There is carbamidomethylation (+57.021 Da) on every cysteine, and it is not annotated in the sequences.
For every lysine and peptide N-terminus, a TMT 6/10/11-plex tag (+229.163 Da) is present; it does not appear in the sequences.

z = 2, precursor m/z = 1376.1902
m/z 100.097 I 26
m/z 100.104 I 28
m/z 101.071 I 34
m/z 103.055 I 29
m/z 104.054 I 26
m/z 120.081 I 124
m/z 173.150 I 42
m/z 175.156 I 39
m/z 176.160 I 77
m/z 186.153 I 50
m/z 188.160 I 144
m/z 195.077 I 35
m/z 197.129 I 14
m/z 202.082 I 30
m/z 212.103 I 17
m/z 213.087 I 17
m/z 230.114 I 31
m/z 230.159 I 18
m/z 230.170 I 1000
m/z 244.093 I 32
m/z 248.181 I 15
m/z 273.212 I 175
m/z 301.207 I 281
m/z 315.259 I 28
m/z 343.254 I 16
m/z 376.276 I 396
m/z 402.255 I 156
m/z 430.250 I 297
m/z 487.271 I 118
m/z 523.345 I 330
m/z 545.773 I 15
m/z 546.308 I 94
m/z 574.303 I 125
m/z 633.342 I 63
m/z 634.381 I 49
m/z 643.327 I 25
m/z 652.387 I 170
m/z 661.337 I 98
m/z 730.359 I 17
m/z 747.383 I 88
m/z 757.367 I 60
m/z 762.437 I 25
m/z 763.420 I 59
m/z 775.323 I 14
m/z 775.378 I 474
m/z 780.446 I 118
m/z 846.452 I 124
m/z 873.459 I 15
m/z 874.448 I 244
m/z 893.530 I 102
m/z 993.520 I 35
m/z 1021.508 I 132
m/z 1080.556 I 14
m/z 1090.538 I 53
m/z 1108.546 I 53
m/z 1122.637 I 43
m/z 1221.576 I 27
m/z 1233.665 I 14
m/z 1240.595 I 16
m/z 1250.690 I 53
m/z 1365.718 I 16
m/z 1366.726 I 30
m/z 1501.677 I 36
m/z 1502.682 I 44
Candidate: AEGSSNVFSMFDQTQIQEFK (very high, 99%)
Modified residues: only the fixed ones | Elemental formula: C116[13C]8H189N27[15N]2O39S | Theoretical neutral mass: 2750.3627 Da | Mass error: +1.1 ppm | Cleavages seen: 17 of 19 | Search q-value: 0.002 | Organism: Mus musculus | Observed mass: 2750.366 Da | Cleavage: one end was not made by the enzyme | Order not shown by the fragments: M10-F11, T14-Q15
Identified fragments: 101.07 imm. Q, 104.05 imm. M, 120.08 imm. F, 202.08 internal-SN, 212.10 internal-QT-H2O, 230.11 internal-QT, 230.17 cleaved tag, 244.09 internal-DQ, 273.21 a1, 301.21 b1, 376.28 y1, 402.26 a2, 430.25 b2, 487.27 b3, 523.35 y2, 546.31 a4, 574.30 b4, 633.34 a5, 634.38 y3-H2O, 643.33 b5-H2O, 652.39 y3, 661.34 b5, 747.38 a6, 757.37 b6-H2O, 762.44 y4-H2O, 763.42 y4-NH3, 775.38 b6, 780.45 y4, 846.45 a7, 874.45 b7, 893.53 y5, 993.52 a8, 1021.51 b8, 1080.56 a9, 1090.54 b9-H2O, 1108.55 b9, 1122.64 y7, 1221.58 b10-H2O, 1233.67 y8-NH3, 1250.69 y8, 1365.72 y9, 1501.68 b12, 1502.68 b12 iso1

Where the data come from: The sample analysed here came from Mus musculus. The sample: strain: C57BL/6 background; material: tibialis anterior muscle; health: mixed: healthy and Duchenne muscular dystrophy models; time: 16 weeks of age; multiplexed genotypes: wild type, mdx, mdx52 (3 mice each); fraction: IEF fraction 22. The digest was prepared with trypsin. Instrument: Q Exactive; fragmentation: HCD.